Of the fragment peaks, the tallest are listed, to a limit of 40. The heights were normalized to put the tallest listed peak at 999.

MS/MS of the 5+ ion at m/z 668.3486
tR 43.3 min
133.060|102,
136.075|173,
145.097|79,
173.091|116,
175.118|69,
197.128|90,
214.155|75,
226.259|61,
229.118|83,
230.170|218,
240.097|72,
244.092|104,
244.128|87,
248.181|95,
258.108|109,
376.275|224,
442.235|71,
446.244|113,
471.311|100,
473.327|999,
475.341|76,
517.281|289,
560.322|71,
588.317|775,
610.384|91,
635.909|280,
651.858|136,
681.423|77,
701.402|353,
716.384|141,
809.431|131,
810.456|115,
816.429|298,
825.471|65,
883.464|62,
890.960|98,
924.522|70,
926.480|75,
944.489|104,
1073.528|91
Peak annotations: y1 = 376.28, y2 = 473.33, y3 = 610.38, y4 = 681.42, y9^2+ = 651.86, y10^2+ = 716.38, y12^2+ = 809.43, y13^2+ = 890.96, y14^2+ = 926.48, b2 = 446.24, b3 = 517.28, b4 = 588.32, b5 = 701.40, b6 = 816.43, b7 = 944.49, b8 = 1073.53, a4 = 560.32, int TA-28 = 145.10, int TA = 173.09, int LD = 229.12, int QE-18 = 240.10, int DQ = 244.09, int TAA = 244.13, int QE = 258.11, Y immonium = 136.08, whole tag = 230.17
Sequence: (tmt)-SEAALDQEQITAAYSVEHNQLEAHPK(tmt)
Probability: 0.99
Modifications: a TMT 6/10/11-plex tag on the N-terminus and a TMT 6/10/11-plex tag on K26
Precursor mass error: +2.2 ppm
Matched intensity: 79%
Bond coverage: 16 of 25
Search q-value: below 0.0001
Taxon: Homo sapiens
Order not fixed by the main ion series: S1-E2, Q9-A12, S15-V16, H18-E22

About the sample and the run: The sample was sourced from Homo sapiens. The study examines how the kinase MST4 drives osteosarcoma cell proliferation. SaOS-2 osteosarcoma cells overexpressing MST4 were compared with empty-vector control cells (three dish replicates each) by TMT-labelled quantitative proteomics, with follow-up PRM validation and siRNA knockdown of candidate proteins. Experimental condition: strain: SaOS-2; material: osteosarcoma cells; tmt mix: MST4 overexpression and empty vector control, three replicates each. Enzyme used for proteolysis: trypsin. Run on Orbitrap Fusion, fragmented with HCD.